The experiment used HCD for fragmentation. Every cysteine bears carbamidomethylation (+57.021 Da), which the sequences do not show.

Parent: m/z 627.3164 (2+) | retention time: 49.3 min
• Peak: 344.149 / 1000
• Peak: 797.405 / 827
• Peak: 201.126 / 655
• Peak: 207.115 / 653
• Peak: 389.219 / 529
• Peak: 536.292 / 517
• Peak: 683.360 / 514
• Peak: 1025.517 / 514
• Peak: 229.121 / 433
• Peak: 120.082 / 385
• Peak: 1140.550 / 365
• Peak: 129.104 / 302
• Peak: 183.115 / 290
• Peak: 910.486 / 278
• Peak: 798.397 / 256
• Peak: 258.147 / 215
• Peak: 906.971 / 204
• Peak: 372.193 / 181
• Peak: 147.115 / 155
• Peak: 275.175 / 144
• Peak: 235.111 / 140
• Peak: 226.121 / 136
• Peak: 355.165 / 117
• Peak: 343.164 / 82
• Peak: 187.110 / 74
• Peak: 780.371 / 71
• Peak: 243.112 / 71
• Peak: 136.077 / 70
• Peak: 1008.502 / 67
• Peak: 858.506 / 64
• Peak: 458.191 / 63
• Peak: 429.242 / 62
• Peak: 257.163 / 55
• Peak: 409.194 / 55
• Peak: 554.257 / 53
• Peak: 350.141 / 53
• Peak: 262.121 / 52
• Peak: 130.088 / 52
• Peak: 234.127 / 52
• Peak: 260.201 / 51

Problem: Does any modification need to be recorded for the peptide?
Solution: None to report.

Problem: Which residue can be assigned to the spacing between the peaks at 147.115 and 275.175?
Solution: Difference 128.060, in line with glutamine (Q) (residue mass 128.059).

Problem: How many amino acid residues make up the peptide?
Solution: Residues: 10.

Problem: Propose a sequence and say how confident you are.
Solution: LDDLNFFNQK
Certainty: very strong, 99%
Close rivals: -

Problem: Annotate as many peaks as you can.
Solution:
* 120.082 = imm F
* 129.104 = y1-H2O
* 130.088 = y1-NH3
* 147.115 = y1
* 201.126 = a2
* 229.121 = b2
* 234.127 = int(NF-CO)
* 243.112 = int(NQ)
* 257.163 = y2-H2O
* 258.147 = y2-NH3
* 262.121 = int(NF)
* 275.175 = y2
* 343.164 = int(DLN)
* 344.149 = b3
* 372.193 = y3-NH3
* 389.219 = y3
* 409.194 = int(NFF)
* 458.191 = int(DDLN)
* 536.292 = y4
* 554.257 = b5-NH3
* 683.360 = y5
* 780.371 = y6-NH3
* 797.405 = y6
* 910.486 = y7
* 1025.517 = y8
* 1140.550 = y9

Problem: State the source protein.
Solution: Eukaryotic translation initiation factor 2 subunit 2 (EIF2S2, P20042), residues 70 to 79.

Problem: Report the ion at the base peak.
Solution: The signal at m/z 344.149 corresponds to b3, namely the first 3 residues (LDD), charge 1+.